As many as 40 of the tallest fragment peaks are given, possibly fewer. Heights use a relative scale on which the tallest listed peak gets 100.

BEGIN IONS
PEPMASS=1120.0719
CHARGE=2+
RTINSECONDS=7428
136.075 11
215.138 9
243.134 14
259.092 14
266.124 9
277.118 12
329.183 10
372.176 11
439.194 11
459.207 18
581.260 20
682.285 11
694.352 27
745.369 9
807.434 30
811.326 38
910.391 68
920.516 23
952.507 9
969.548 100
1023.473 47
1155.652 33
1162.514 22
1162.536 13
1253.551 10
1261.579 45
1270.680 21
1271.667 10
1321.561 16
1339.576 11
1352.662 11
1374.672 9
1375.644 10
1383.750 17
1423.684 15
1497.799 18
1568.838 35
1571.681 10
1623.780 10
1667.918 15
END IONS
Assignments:
b3 266.124
b6 581.260
b7 694.352
b8 807.434
b9 920.516
b13 1352.662
b16 1623.780
Call: AGHTVDIILTESDAAEEELLL [very likely]
Matched intensity: 16% | Bond coverage: 7 of 20 | Species: Staphylococcus aureus | Measured neutral mass: 2238.129 Da | Stretches of unproven order: A1-H3, T4-D6, T10-D13, A14-E16, E17-L21
Probably co-isolated: SIEEIVANLDSVPANIQTAVR, 2+, precursor 1120.10. Ions: b4 459.207, y9 969.548, y13 1383.750, y14 1497.799, y15 1568.838

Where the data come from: In terms of species, the sample is from Staphylococcus aureus. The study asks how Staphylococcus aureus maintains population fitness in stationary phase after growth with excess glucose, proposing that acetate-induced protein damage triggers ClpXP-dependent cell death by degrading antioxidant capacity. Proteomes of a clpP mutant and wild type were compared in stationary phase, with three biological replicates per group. 100 µg protein reduced (DTT), alkylated (iodoacetamide), trypsin digested, C18 cleaned; 500 ng on 50 cm PepMap C18 nanoLC, 155 min gradient; Orbitrap Fusion Lumos DDA, HCD, MS1 120k, MS2 30k. Proteolytic enzyme: trypsin. The data come from Orbitrap Fusion Lumos.